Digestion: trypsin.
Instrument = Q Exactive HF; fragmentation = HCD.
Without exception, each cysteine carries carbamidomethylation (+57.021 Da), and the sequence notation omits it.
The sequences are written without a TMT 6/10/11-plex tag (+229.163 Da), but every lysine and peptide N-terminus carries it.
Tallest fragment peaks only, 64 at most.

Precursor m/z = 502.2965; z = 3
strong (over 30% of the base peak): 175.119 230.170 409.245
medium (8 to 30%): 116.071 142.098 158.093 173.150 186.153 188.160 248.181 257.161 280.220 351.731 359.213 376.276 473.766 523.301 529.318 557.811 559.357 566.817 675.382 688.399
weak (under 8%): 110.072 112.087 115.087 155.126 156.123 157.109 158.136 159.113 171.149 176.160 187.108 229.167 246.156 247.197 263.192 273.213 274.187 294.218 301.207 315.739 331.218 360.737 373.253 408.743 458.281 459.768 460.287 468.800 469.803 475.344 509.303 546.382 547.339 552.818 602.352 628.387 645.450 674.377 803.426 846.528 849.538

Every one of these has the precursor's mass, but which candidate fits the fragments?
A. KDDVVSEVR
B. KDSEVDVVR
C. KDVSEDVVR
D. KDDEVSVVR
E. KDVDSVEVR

D
Matched b and y fragment ions: 7 for A, 9 for B, 8 for C, 13 for D and 5 for E.

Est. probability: 0.99
Peak identities: 112.087: imm. R-17 | 157.109: y1-18 | 158.093: y1-17 | 159.113: int VS-28 | 175.119: y1 | 187.108: int VS | 230.170: intact tag | 257.161: y2-17 | 274.187: y2 | 294.218: b1^2 | 351.731: b2^2 | 373.253: y3 | 409.245: b3^2 | 460.287: y4 | 473.766: b4^2 | 523.301: b5^2 | 557.811: b6-18^2 | 559.357: y5 | 566.817: b6^2 | 688.399: y6 | 803.426: y7